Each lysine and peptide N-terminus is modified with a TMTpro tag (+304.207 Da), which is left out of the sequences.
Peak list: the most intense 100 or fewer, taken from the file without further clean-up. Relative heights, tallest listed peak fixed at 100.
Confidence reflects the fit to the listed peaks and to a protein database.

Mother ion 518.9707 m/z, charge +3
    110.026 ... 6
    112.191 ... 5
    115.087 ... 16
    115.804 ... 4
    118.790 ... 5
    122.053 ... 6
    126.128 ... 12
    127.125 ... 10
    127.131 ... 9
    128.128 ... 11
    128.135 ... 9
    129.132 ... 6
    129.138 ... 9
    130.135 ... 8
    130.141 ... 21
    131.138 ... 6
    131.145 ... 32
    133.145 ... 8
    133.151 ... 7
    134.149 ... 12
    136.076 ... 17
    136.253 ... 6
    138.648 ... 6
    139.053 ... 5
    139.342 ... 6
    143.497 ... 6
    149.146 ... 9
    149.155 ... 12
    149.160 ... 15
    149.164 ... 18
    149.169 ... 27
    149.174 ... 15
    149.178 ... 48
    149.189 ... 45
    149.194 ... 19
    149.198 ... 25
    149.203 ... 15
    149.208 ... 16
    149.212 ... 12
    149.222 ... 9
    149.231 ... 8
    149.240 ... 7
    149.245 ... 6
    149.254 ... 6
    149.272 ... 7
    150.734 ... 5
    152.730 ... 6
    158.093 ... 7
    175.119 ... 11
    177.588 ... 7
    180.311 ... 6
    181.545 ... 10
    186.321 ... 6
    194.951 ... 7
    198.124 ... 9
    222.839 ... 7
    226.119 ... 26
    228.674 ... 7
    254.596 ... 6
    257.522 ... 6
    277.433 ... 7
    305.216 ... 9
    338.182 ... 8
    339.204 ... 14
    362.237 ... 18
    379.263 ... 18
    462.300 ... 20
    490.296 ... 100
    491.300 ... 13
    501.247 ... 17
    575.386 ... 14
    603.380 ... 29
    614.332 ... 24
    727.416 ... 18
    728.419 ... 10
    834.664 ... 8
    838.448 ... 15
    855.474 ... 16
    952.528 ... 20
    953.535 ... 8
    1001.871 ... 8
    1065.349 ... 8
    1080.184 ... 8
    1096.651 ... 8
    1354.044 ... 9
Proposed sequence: GQIPQILYYR
Confidence: almost certain, 99%
Next best: none
Elemental formula: C67[13C]7H116N16[15N]2O18 | Error: +0.8 ppm | Cleavages seen: 9 of 9 | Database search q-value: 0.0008 | Protein: E3 ubiquitin-protein ligase MYCBP2 (Mycbp2, Q7TPH6) | Organism: Mus musculus | Measured neutral mass: 1553.890 Da
Peak assignments:
tag reporter	126.128
tag reporter	127.125
tag reporter	127.131
tag reporter	128.128
tag reporter	128.135
tag reporter	129.132
tag reporter	129.138
tag reporter	130.135
tag reporter	130.141
tag reporter	131.138
tag reporter	131.145
tag reporter	133.145
tag reporter	133.151
tag reporter	134.149
Imm-Y	136.076
y1-NH3	158.093
y1	175.119
tag ion	305.216
y2	338.182
QIP internal	339.204
b1	362.237
a2	462.300
b2	490.296
b2 isotope	491.300
y3	501.247
a3	575.386
b3	603.380
y4	614.332
y5	727.416
y5 isotope	728.419
y6-NH3	838.448
y6	855.474
y7	952.528
y7 isotope	953.535

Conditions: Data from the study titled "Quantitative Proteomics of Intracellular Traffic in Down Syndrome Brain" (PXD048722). Taxonomy: Mus musculus. Sample details: strain: Ts65Dn x B6C3F1 offspring; material: cerebral cortex synaptic fraction; extract: Triton-insoluble synaptic fraction. The protease used was trypsin. Run on Orbitrap Fusion.